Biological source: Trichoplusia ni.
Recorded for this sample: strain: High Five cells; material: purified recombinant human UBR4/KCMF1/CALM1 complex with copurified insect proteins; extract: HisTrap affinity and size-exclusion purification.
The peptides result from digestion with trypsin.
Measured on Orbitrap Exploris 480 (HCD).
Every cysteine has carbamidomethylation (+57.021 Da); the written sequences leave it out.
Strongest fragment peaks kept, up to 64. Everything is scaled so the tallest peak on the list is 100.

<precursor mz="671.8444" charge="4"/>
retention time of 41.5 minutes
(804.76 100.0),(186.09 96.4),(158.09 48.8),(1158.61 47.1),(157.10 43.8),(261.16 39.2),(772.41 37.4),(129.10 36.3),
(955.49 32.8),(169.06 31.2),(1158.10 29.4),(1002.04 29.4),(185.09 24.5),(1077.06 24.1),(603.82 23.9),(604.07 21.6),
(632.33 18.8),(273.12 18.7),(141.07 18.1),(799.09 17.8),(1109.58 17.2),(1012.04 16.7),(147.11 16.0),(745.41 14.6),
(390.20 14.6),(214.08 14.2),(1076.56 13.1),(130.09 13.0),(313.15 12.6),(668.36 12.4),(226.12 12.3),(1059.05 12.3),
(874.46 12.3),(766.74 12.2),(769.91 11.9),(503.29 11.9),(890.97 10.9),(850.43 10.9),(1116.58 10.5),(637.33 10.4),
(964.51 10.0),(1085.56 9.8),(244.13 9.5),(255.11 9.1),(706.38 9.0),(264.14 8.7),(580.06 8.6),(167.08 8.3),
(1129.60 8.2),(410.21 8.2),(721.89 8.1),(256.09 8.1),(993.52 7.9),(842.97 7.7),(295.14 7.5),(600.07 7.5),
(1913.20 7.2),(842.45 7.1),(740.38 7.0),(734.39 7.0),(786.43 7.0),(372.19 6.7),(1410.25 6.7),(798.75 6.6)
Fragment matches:
147.11,y1
261.16,y2
390.20,y3
503.29,y4
632.33,y5
745.41,y6
874.46,y7
1116.58,y9
1002.04,y16 2+
668.36,y16 3+
1059.05,y17 2+
706.38,y17 3+
1109.58,y18 2+
1158.10,y19 2+
772.41,y19 3+
804.76,y20 3+
603.82,y20 4+
186.09,b2
273.12,b3
129.10,y1-H2O
130.09,y1-NH3
244.13,y2-NH3
372.19,y3-H2O
993.52,y16-NH3 2+
169.06,b2-NH3
255.11,b3-H2O
256.09,b3-NH3
158.09,a2
157.10,int SP-CO
167.08,int SP-H2O
185.09,int SP
295.14,int PTN-H2O
313.15,int PTN
410.21,int PPTN
637.33,int PTNPNI
604.07,y20 4+ 13C
1158.61,y19 2+ 13C
Best match: NASPPTNPNIDRYKLEELEIENK [almost certain]
PTMs: none
Elemental formula: C116H186N32O41
Precursor error: +1.2 ppm
Explained intensity: 74%
Backbone bonds with an ion: 14 of 22
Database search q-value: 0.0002
Source protein: Unconventional myosin-Va isoform X1 (LOC113499869, A0A7E5W6V9)
Species: Trichoplusia ni